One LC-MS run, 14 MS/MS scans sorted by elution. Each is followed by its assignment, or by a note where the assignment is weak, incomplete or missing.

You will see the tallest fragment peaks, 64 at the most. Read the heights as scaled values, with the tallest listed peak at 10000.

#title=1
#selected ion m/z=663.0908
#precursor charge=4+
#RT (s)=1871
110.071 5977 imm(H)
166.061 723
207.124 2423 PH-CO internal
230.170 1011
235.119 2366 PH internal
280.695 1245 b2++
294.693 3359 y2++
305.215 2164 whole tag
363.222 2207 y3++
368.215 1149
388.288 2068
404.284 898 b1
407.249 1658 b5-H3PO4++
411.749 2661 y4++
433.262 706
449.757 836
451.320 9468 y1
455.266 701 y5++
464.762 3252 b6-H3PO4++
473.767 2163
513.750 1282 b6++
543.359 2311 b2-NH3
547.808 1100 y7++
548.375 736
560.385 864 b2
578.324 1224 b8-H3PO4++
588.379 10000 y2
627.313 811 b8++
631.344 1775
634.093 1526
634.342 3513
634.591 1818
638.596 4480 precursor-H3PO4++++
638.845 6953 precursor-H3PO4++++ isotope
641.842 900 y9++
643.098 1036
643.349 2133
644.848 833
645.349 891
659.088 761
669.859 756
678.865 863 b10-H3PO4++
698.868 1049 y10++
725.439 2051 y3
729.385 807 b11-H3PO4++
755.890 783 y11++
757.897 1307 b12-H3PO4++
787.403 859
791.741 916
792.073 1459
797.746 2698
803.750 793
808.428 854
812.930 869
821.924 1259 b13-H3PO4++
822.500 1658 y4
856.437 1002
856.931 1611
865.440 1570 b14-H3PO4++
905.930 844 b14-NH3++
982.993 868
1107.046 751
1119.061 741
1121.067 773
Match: [TMTpro]-VRPSS[Phospho]DLNNSTGQSPHHK[TMTpro] (65%) / [TMTpro]-VRPS[Phospho]SDLNNSTGQSPHHK[TMTpro] (30%)
The doubt is over which residue is modified.

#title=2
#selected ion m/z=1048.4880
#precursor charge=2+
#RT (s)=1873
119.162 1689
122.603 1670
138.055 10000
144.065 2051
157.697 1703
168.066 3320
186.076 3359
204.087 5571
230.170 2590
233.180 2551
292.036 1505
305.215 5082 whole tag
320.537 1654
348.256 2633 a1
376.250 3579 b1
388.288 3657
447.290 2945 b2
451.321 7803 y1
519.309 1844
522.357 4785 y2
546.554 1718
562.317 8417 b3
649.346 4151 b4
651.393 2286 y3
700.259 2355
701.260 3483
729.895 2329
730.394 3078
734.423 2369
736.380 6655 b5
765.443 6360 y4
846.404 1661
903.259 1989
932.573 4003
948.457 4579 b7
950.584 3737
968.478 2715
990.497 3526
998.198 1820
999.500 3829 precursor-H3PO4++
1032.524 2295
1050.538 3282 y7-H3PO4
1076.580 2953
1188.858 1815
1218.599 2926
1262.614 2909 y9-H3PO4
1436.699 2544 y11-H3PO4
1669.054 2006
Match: [TMTpro]-AADSSPDTS[Phospho]DNEAK[TMTpro] (70%) / [TMTpro]-AADSSPDT[Phospho]SDNEAK[TMTpro] (30%)
The doubt is over which residue is modified.

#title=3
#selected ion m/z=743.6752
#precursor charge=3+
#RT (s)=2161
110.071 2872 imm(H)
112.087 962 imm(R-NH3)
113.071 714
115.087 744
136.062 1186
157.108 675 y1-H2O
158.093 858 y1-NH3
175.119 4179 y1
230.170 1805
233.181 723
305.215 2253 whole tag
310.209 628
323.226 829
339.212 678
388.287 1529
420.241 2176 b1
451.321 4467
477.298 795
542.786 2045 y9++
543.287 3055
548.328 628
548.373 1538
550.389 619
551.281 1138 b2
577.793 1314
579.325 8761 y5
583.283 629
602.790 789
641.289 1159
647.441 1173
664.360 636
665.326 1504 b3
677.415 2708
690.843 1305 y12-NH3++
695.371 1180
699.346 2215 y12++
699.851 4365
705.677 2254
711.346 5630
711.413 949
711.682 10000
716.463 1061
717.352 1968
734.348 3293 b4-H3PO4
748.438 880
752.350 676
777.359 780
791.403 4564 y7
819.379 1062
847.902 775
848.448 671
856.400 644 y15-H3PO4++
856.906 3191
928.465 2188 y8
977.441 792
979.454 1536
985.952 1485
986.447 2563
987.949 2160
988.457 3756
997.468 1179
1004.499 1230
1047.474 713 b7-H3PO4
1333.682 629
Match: [TMTpro]-DMNS[Phospho]PTDRHPDGYLAR (95%)

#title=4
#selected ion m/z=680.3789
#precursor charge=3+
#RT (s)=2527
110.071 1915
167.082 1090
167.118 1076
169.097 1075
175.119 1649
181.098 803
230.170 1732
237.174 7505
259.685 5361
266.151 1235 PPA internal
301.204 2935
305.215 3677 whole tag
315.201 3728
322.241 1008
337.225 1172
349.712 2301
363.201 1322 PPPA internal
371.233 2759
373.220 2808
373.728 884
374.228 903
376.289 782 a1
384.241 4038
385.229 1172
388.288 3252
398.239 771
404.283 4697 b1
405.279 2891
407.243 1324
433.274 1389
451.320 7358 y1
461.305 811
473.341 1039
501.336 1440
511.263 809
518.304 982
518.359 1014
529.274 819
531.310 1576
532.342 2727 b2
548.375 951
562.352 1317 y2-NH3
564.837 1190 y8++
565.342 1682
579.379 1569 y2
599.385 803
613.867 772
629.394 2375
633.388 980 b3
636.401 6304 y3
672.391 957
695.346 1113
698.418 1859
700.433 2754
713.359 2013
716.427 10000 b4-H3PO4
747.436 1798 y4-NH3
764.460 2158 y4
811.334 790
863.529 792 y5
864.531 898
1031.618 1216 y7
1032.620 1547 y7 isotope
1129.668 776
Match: [TMTpro]-VQTT[Phospho]PPPAVQGQK[TMTpro] (90%) / [TMTpro]-VQT[Phospho]TPPPAVQGQK[TMTpro] (5%)
The doubt is over which residue is modified.

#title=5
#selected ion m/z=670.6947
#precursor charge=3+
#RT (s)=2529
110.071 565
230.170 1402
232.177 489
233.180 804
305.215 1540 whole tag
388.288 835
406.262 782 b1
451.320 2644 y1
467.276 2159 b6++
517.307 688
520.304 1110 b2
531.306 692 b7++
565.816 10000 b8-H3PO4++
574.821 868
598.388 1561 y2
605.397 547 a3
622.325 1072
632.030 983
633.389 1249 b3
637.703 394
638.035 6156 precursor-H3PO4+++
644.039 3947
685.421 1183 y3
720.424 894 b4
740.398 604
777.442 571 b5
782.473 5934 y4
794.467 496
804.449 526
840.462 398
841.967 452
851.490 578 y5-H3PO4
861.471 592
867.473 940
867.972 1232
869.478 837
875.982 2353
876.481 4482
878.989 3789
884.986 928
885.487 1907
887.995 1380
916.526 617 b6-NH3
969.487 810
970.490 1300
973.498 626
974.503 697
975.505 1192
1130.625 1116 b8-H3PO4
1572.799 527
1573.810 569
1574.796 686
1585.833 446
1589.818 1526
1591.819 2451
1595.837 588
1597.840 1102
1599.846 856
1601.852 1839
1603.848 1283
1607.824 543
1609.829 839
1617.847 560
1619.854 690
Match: [TMTpro]-TNLSGRQS[Phospho]PSFK[TMTpro] (99%)

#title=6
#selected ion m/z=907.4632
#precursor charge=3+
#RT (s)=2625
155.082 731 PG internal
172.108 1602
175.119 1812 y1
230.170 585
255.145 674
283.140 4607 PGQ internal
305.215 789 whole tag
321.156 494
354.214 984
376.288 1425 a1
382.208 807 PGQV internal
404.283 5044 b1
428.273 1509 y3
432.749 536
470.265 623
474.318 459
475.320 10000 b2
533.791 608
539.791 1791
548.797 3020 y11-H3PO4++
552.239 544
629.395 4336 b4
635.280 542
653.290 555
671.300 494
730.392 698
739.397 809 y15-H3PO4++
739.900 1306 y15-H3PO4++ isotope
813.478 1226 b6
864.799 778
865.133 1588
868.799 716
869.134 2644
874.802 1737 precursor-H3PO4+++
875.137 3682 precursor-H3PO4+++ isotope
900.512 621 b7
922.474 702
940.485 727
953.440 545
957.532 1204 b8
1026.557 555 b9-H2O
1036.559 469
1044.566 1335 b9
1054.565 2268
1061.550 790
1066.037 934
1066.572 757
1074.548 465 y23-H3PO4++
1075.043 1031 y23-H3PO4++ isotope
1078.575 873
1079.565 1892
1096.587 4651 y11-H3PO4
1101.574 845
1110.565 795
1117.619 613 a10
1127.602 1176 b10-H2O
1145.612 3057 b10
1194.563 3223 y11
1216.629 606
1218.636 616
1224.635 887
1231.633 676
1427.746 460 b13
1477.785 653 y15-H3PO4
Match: [TMTpro]-VAPGPSSGSTPGQVPGSSALSS[Phospho]PRR (60%) / [TMTpro]-VAPGPSSGSTPGQVPGSSALS[Phospho]SPRR (15%) / [TMTpro]-VAPGPSSGSTPGQVPGSS[Phospho]ALSSPRR (10%) / [TMTpro]-VAPGPSSGSTPGQVPGS[Phospho]SALSSPRR (10%)
The doubt is over which residue is modified.

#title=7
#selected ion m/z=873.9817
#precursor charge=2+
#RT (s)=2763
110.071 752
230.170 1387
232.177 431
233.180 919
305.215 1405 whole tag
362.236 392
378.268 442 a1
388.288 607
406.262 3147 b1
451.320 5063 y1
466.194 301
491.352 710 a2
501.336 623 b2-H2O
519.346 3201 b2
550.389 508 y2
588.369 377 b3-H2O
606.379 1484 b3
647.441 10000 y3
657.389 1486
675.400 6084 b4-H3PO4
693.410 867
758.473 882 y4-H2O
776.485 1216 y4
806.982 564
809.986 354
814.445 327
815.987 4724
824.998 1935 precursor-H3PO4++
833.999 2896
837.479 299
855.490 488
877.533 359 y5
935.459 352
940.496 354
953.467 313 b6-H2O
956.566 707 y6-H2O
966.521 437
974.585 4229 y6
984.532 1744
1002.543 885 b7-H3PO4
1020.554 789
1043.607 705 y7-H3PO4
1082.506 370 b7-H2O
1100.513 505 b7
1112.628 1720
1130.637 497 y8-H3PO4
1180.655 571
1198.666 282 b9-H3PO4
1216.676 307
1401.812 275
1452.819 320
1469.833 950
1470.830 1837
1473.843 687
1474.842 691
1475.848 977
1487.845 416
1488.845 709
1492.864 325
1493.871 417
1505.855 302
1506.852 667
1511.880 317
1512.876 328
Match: [TMTpro]-TLSS[Phospho]PTEPVK[TMTpro] (99%)

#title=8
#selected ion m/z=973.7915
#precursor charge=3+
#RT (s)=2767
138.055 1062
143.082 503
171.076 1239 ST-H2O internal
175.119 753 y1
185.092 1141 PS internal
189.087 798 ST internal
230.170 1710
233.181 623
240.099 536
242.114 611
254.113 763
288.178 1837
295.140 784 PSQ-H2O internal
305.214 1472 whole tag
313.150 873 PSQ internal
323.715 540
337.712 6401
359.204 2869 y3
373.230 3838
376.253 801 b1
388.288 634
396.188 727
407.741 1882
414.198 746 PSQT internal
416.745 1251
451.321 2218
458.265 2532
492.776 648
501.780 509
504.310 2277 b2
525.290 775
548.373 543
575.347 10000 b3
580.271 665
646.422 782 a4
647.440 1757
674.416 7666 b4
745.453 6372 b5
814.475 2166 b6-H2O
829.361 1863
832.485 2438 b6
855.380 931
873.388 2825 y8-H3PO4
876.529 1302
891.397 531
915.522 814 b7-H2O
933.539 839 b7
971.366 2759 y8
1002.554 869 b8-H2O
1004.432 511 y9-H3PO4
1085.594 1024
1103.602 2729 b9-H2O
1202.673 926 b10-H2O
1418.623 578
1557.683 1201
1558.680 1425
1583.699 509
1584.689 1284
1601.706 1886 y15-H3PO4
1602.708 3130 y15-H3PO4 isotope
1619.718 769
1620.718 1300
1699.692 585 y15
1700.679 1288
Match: [TMTpro]-AQAVASTSTVPSPSQTMPSC[Carbamidomethyl]TS[Phospho]PSR (70%) / [TMTpro]-AQAVASTS[Phospho]TVPSPSQTMPSC[Carbamidomethyl]TSPSR (10%) / [TMTpro]-AQAVASTSTVPSPSQTMPS[Phospho]C[Carbamidomethyl]TSPSR (5%) / [TMTpro]-AQAVASTSTVPSPSQTMPSC[Carbamidomethyl]T[Phospho]SPSR (5%)
The doubt is over which residue is modified.

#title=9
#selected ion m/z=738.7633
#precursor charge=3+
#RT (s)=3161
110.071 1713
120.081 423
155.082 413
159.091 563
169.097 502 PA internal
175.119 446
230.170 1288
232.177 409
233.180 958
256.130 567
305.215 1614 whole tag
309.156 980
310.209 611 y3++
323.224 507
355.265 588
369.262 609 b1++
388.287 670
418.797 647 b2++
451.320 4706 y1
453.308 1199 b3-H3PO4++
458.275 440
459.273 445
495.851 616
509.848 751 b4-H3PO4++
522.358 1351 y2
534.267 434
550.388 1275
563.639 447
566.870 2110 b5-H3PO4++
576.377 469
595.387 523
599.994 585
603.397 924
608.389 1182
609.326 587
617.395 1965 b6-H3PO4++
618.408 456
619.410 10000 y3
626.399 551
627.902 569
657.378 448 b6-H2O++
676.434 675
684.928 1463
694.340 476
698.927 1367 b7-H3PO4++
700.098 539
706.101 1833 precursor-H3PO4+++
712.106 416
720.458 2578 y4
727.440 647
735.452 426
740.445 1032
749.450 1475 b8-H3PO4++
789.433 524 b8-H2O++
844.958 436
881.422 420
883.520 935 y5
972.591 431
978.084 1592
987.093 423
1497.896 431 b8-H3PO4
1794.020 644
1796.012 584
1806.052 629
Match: [TMTpro]-K[TMTpro]VS[Phospho]LNTYTPAK[TMTpro] (99%)

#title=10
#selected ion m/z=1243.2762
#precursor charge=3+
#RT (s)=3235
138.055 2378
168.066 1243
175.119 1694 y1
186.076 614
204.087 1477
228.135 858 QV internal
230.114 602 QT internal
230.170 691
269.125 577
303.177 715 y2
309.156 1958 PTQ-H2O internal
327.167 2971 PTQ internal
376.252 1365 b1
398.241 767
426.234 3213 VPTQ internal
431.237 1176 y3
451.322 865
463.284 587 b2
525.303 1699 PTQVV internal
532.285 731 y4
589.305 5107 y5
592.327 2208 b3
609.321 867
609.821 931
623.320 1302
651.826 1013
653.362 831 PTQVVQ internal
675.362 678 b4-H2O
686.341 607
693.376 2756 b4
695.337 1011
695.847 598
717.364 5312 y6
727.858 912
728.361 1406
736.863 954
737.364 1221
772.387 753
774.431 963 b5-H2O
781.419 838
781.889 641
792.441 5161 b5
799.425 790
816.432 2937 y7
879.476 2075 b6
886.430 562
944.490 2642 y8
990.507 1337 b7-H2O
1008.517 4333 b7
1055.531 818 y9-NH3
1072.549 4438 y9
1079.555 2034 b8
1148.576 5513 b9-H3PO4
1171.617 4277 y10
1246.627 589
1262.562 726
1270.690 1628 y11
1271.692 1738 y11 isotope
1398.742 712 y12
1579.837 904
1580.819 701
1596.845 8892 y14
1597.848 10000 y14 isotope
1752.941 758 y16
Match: [TMTpro]-ASETVSEAS[Phospho]PGSTASQTGVPTQVVQQVQGTQQR (99%)

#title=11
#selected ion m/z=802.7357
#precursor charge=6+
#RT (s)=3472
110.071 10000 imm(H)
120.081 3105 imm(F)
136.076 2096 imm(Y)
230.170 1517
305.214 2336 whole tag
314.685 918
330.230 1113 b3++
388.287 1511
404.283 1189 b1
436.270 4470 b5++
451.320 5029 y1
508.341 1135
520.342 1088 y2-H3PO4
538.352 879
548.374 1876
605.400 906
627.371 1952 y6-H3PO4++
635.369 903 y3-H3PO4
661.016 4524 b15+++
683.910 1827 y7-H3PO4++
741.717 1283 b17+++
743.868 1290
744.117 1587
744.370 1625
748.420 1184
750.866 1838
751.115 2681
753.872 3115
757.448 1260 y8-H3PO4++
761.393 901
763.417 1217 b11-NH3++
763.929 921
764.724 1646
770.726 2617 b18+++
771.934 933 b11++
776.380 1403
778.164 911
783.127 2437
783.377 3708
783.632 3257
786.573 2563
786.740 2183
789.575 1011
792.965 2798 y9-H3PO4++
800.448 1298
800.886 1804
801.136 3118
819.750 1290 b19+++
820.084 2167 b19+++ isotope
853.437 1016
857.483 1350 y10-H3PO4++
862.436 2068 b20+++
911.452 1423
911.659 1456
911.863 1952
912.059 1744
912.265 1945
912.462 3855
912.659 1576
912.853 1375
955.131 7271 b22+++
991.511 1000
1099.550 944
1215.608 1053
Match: [TMTpro]-VVRPDSELGERPPEDNQSFQYDHEAFLGK[TMTpro]EDS[Phospho]K[TMTpro] (70%) / [TMTpro]-VVRPDSELGERPPEDNQS[Phospho]FQYDHEAFLGK[TMTpro]EDSK[TMTpro] (20%)
The doubt is over which residue is modified.

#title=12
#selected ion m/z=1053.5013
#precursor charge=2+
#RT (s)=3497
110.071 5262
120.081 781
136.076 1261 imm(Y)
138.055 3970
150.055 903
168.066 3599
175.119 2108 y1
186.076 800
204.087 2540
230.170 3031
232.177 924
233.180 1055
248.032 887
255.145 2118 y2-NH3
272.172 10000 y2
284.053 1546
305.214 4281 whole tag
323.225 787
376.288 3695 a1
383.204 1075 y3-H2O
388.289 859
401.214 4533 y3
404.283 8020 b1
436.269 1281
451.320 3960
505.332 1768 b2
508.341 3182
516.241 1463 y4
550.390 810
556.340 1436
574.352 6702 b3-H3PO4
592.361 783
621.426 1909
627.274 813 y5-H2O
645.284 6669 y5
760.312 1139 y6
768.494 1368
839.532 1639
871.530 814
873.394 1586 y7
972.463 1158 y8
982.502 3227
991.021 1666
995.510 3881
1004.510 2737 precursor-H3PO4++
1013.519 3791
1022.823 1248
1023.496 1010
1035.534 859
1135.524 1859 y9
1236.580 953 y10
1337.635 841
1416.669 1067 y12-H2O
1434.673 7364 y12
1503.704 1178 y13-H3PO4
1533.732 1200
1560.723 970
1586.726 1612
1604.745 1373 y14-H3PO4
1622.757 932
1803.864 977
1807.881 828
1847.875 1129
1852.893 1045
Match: [TMTpro]-VTS[Phospho]PTTYVLDEDEPR (98%)

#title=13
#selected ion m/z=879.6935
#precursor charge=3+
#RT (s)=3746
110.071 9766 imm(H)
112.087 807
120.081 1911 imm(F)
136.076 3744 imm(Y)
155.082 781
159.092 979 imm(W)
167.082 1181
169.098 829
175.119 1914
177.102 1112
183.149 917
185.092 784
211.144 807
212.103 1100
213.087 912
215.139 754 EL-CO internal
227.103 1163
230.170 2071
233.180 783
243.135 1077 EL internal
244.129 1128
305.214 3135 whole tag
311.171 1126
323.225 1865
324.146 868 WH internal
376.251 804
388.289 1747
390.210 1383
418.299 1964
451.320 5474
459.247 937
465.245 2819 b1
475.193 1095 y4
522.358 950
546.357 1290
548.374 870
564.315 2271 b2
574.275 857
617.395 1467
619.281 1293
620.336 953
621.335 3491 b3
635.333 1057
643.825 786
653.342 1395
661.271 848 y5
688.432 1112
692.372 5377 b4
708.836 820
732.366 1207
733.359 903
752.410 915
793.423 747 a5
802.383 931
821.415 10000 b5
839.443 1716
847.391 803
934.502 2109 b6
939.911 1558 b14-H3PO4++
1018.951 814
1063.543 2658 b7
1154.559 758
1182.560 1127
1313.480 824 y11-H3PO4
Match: [TMTpro]-C[Carbamidomethyl]VGAELEYDSEHS[Phospho]DWHGFD (80%) / [TMTpro]-C[Carbamidomethyl]VGAELEYDS[Phospho]EHSDWHGFD (20%)
The doubt is over which residue is modified.

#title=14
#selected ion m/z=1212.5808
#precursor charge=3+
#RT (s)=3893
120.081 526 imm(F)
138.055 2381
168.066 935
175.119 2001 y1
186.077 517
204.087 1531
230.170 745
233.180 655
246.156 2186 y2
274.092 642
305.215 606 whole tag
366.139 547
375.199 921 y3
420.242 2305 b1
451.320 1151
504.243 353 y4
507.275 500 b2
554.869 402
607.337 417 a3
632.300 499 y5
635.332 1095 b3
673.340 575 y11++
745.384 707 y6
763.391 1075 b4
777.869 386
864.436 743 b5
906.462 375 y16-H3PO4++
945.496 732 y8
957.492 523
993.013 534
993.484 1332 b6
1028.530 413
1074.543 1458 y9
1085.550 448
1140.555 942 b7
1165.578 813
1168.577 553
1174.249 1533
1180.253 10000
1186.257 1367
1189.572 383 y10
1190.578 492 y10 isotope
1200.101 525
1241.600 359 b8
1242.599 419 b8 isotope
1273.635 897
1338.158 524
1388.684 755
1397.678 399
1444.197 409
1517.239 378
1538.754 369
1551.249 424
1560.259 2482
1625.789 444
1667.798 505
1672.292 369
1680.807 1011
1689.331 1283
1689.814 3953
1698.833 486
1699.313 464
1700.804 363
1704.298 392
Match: [TMTpro]-DSQQTEFTQNAATGLNIS[Phospho]RDETVLQEEAR (95%) / [TMTpro]-DSQQTEFTQNAAT[Phospho]GLNISRDETVLQEEAR (5%)
The doubt is over which residue is modified.

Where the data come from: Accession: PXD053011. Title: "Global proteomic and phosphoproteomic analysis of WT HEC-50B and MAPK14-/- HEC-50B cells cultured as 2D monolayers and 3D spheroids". In terms of species, the sample is from Homo sapiens. Recorded for this sample: strain: HEC-50B; material: cells; time: 12 days culture; extract: phosphopeptides (Fe-NTA enrichment); mixed conditions: wild type and MAPK14 knockout, 2D monolayer and 3D spheroid; fraction: 4. Proteins were cut into peptides with trypsin. For these measurements the instrument was Orbitrap Exploris 480 and fragmentation was done by HCD.